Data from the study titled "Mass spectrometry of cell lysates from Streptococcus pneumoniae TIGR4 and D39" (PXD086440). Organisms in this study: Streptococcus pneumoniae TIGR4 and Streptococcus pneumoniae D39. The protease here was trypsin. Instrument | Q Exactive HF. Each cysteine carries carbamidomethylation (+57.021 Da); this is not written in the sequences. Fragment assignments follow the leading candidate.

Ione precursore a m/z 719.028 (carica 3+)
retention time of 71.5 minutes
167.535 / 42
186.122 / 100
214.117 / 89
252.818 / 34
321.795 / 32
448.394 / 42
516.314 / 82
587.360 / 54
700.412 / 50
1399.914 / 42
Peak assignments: 186.122: a2; 214.117: b2; 516.314: y6; 587.360: y7
Rank 1: NVASVTFADNESGYLAGVAAAK (60%)
Observed mass: 2154.062 Da